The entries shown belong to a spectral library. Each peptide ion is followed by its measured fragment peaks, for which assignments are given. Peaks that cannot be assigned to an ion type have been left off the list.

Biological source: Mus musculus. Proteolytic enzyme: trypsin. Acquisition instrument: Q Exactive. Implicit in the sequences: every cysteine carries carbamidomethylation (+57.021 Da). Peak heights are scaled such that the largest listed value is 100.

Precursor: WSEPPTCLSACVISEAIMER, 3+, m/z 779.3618
- 102.055|29 immonium E
- 112.087|5 immonium R-NH3
- 133.043|46 immonium C(cam)
- 158.092|13 y(1)-NH3
- 159.091|36 immonium W
- 175.119|62 y(1)
- 246.124|6 a(2)
- 256.107|11 b(2)-H2O
- 270.108|5 internal SEA-H2O
- 274.119|10 b(2)
- 278.150|9 internal PPT-H2O
- 287.134|9 y(2)-NH3
- 288.119|20 internal SEA
- 296.160|14 internal PPT
- 304.161|12 y(2)
- 375.165|6 a(3)
- 385.152|13 b(3)-H2O
- 401.202|12 internal ISEA
- 418.175|17 y(3)-NH3
- 435.201|29 y(3)
- 456.193|7 internal PPTC
- 548.285|27 y(4)
- 569.274|11 internal PPTCL
- 619.322|45 y(5)
- 656.305|7 internal PPTCLS
- 698.314|8 b(6)
- 748.364|30 y(6)
- 835.396|100 y(7)
- 858.343|12 b(7)
- 948.480|68 y(8)
- 971.428|10 b(8)
- 1040.448|8 b(9)-H2O
- 1047.549|20 y(9)
- 1058.465|6 b(9)
- 1129.496|6 b(10)
- 1207.578|14 y(10)
- 1278.617|6 y(11)
- 1289.518|7 b(11)
- 1365.650|7 y(12)
ID confidence: high, 99%

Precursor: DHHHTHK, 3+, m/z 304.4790
- 110.071|100 immonium H
- 129.102|16 y(1)-H2O
- 130.086|8 y(1)-NH3
- 147.113|3 y(1)
- 211.119|3 internal HT-CO
- 221.103|2 internal HT-H2O
- 225.098|5 a(2)
- 235.082|2 b(2)-H2O
- 239.113|11 internal HT
- 247.130|3 internal HH-CO
- 252.637|2 y(4)-H2O^2
- 253.093|12 b(2)
- 266.161|4 y(2)-H2O
- 275.125|11 internal HH
- 284.171|2 y(2)
- 358.162|1 internal HHT-H2O
- 372.141|7 b(3)-H2O
- 376.172|3 internal HHT
- 385.219|1 y(3)
- 390.151|4 b(3)
- 504.266|1 y(4)-H2O
- 513.232|1 internal HHHT
ID confidence: high, 99%

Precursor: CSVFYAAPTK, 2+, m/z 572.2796
- 120.081|32 immonium F
- 129.102|62 y(1)-H2O
- 130.086|12 y(1)-NH3
- 133.043|31 a(1)
- 136.076|24 immonium Y
- 141.102|7 internal AP-CO
- 147.113|30 y(1)
- 159.112|5 internal SV-CO
- 169.097|5 internal AP
- 171.113|9 internal PT-CO
- 181.097|3 internal PT-H2O
- 187.107|3 internal SV
- 199.108|16 internal PT
- 219.149|9 internal VF-CO
- 220.075|42 a(2)
- 230.059|34 b(2)-H2O
- 230.150|10 y(2)-H2O
- 235.107|7 internal YA
- 240.134|4 internal AAP
- 247.144|8 internal VF
- 248.070|33 b(2)
- 248.160|26 y(2)
- 270.144|5 internal APT
- 283.144|14 internal FY-CO
- 306.144|5 internal YAA
- 311.138|14 internal FY
- 316.165|3 internal SVF-H2O
- 319.143|3 a(3)
- 327.202|13 y(3)-H2O
- 329.127|45 b(3)-H2O
- 334.175|3 internal SVF
- 345.213|100 y(3)
- 347.138|17 b(3)
- 382.176|18 internal FYA
- 398.239|3 y(4)-H2O
- 410.207|4 internal VFY
- 416.250|28 y(4)
- 453.212|4 internal FYAA
- 487.287|18 y(5)
- 650.350|19 y(6)
- 797.419|18 y(7)
- 896.488|8 y(8)
- 983.516|4 y(9)
ID confidence: high, 99%

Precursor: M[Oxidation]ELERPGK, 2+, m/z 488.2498
- 102.055|13 immonium E
- 112.087|6 immonium R-NH3
- 129.102|19 y(1)-H2O
- 130.086|11 y(1)-NH3
- 147.112|11 y(1)
- 204.134|10 y(2)
- 213.087|19 b(2)-CH4SO
- 249.090|49 a(2)
- 259.074|15 b(2)-H2O
- 277.085|31 b(2)
- 283.176|10 y(3)-H2O
- 286.150|11 internal ER
- 301.186|44 y(3)
- 326.170|10 b(3)-CH4SO
- 350.210|8 y(6)^2
- 390.169|13 b(3)
- 399.233|12 internal LER
- 405.726|10 y(7)-H2O^2
- 440.261|9 y(4)-NH3
- 456.249|36 parent-CH4SO^2
- 457.287|32 y(4)
- 568.319|9 y(5)-H2O
- 586.330|72 y(5)
- 699.413|100 y(6)
- 810.447|17 y(7)-H2O
- 828.456|28 y(7)
ID confidence: high, 99%

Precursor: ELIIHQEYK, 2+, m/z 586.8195
- 102.055|18 a(1)
- 110.072|44 immonium H
- 129.102|33 y(1)-H2O
- 130.086|26 y(1)-NH3
- 136.076|35 immonium Y
- 147.113|29 y(1)
- 199.181|13 internal LI-CO
- 215.139|100 a(2)
- 223.155|6 internal IH-CO
- 225.123|13 b(2)-H2O
- 227.175|4 internal LI
- 240.097|6 internal QE-H2O
- 243.134|63 b(2)
- 251.150|15 internal IH
- 258.108|6 internal QE
- 266.124|26 internal HQ
- 292.165|5 y(2)-H2O
- 310.176|26 y(2)
- 338.207|4 b(3)-H2O
- 352.672|12 y(5)^2
- 356.217|10 b(3)
- 364.233|10 internal IIH
- 377.156|14 internal HQE-H2O
- 379.208|13 internal IHQ
- 395.167|20 internal HQE
- 403.160|4 internal QEY-H2O
- 409.212|5 y(6)^2
- 421.172|5 internal QEY
- 421.207|9 y(3)-H2O
- 439.218|5 y(3)
- 492.293|4 internal IIHQ
- 508.251|11 internal IHQE
- 549.267|7 y(4)-H2O
- 550.247|13 y(4)-NH3
- 558.230|10 internal HQEY
- 567.277|17 y(4)
- 704.336|35 y(5)
- 716.407|5 b(6)-H2O
- 817.418|23 y(6)
- 845.453|5 b(7)-H2O
- 930.503|11 y(7)
ID confidence: high, 99%